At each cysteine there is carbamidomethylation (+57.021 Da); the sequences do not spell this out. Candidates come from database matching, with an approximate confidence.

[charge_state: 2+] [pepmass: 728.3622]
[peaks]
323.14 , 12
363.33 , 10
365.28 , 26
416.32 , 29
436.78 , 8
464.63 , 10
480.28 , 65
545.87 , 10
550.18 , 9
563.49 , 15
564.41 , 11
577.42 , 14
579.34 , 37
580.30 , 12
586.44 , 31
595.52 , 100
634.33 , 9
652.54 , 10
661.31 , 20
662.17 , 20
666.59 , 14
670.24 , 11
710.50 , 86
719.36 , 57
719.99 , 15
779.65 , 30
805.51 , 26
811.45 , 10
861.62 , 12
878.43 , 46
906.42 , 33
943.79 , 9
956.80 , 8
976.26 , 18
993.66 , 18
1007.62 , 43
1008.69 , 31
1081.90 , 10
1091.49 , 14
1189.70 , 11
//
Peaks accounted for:
- 365.28: y3+
- 480.28: y4+
- 579.34: y5+
- 805.51: y7+
- 906.42: y8+
- 1007.62: y9+
- 550.18: b5+
- 1091.49: b10+
- 1189.70: y11-H3PO4+
- 595.52: y11-H3PO4++
- 666.59: b7-H3PO4+
- 779.65: b8-H3PO4+
- 993.66: b10-H3PO4+
- 719.36: prec-H2O++
- 580.30: y5+ 13C
- 1008.69: y9+ 13C
Sequence: APS[Phospho]ITTLIVDAM[Oxidation]K (confident, 98%)
PTMs: phosphorylation on S3 and oxidation on M12; Chemical formula: C60H107N14O23PS; Monoisotopic mass: 1454.7092 Da; Mass error: +0.5 ppm; Matched intensity: 55%; Backbone bonds with an ion: 6 of 12; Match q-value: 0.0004; Order not shown by the fragments: A1-I4, A11-K13

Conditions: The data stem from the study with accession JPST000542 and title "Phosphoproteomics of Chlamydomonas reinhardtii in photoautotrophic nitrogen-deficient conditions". Experimental condition: organism: Chlamydomonas reinhardtii; material: cells; medium: photoautotrophic, nitrogen-deficient, air with 5% CO2. Digestion was done with trypsin. Mass spectrometer: LTQ Orbitrap. MS2 resolution: low (0.5 m/z tolerance).